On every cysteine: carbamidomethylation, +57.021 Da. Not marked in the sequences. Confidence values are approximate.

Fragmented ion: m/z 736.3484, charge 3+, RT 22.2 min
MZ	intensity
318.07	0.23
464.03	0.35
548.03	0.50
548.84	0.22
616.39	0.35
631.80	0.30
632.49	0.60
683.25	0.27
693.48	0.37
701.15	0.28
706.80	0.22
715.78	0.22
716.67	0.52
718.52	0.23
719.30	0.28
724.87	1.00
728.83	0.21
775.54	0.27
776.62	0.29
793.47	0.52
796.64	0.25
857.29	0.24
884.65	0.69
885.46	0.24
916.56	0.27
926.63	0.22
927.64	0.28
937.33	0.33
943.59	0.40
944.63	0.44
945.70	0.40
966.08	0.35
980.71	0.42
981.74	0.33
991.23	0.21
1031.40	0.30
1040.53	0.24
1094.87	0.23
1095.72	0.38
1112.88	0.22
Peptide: CSSCKRPITGGSGGGEGAGLGGGK (good, 90%)
Mods: only the fixed ones
Elemental formula: C86H147N31O33S2
Mass error: +0.7 ppm
Matched intensity: 19%
Bond coverage: 8 of 23
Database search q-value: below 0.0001
Taxon: Mus musculus
Observed mass: 2206.023 Da
Peaks accounted for:
* 318.07 = y4
* 616.39 = y8
* 683.25 = y23+++
* 796.64 = b16++
* 857.29 = y20++
* 916.56 = y12
* 937.33 = y21++
* 980.71 = y22++
* 1031.40 = b23++

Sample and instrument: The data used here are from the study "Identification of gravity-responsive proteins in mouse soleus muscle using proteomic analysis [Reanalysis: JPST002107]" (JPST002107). Species: Mus musculus. Sample conditions: strain: C57BL/6J; material: soleus muscle; treatment: hypergravity. The proteins had been digested by trypsin. The mass spectrometer used for acquisition was LTQ Orbitrap Elite. MS2 resolution: low (0.5 m/z tolerance).